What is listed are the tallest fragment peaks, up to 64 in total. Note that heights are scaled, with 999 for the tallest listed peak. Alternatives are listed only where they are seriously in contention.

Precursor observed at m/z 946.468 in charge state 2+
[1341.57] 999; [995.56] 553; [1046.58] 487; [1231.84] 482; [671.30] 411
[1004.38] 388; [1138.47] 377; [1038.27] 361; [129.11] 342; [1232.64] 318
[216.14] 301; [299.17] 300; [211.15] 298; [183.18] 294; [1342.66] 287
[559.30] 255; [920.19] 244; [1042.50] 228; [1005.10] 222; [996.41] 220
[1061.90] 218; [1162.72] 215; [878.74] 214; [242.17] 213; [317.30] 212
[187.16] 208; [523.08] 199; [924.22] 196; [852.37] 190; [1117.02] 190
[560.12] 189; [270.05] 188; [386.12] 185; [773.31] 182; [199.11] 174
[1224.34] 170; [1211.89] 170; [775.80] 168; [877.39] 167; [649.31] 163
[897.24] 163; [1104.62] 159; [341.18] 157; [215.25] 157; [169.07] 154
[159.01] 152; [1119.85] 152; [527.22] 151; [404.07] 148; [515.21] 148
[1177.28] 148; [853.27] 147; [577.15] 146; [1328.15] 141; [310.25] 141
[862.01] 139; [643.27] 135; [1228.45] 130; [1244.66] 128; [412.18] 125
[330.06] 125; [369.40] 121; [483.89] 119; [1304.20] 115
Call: TSQSFPPTGDTITPLDSK 99%
Molecular formula: C82H130N20O31
Monoisotopic mass: 1890.9211 Da
Matched intensity: 29%
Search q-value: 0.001
Protein match: Protein piccolo (Pclo, Q9QYX7)
Location: 745-762
Species: Mus musculus
Measured neutral mass: 1890.921 Da
Residues the ladder does not order: T1-S2, P7-T8, G9-T13, P14-K18
Peak annotations:
ion	m/z
y1-H2O	129.11
y2-H2O	216.14
b3-H2O	299.17
b3	317.30
b4-H2O	386.12
b4	404.07
y5	559.30
y13²⁺	671.30
y16²⁺	852.37
y10	1046.58
y12	1244.66
y13	1341.57
y13+i	1342.66

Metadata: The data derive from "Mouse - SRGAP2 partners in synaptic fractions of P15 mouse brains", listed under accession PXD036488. Sample organism: Mus musculus. The sample: strain: Swiss; material: brain synaptic membrane fraction; time: postnatal day 15; extract: co-immunoprecipitation, on-bead tryptic digest. The proteins were cleaved with trypsin. Instrument: Orbitrap Fusion (fragmentation by HCD). Fragments were measured at unit resolution, so match them within 0.5 m/z.